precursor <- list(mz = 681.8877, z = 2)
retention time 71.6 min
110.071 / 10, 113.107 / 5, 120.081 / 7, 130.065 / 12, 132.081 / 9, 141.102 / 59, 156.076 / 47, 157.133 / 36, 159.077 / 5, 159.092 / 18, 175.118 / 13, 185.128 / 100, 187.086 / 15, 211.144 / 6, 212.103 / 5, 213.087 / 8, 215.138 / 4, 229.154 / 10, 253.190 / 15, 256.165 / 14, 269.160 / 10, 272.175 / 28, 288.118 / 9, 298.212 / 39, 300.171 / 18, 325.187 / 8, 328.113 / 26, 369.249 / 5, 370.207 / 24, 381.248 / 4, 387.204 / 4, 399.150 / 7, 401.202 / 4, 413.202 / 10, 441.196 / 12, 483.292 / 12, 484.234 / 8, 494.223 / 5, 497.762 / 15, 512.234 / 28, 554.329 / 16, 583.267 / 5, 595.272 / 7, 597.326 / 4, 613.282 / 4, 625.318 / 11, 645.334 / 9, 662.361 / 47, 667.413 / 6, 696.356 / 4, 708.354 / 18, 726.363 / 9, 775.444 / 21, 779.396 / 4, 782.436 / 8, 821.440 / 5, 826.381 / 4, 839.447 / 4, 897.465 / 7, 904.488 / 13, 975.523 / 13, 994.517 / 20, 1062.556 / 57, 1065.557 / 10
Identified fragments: 156.08 [y_1], 269.16 [y_2], 370.21 [y_3], 483.29 [y_4], 554.33 [y_5], 667.41 [y_6], 782.44 [y_7], 897.47 [y_8], 994.52 [y_9], 497.76 [y_9++], 1065.56 [y_10], 185.13 [b_2], 298.21 [b_3], 369.25 [b_4], 696.36 [b_7], 157.13 [a_2], 256.17 [int. AIA], 328.11 [int. PDD], 399.15 [int. APDD], 441.20 [int. PDDI], 512.23 [int. PDDIA], 625.32 [int. PDDIAI], 110.07 [imm H]
Call: IAIAPDDIAITLH (confidence 0.99)
Modifications: none
Formula: C62H103N15O19
Monoisotopic mass: 1361.7555 Da
Error: +3.9 ppm
Intensity explained: 48%
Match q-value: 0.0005
Stretches of unproven order: I1-A2

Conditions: Protease: trypsin. Fragmentation: HCD; instrument: Q Exactive HF.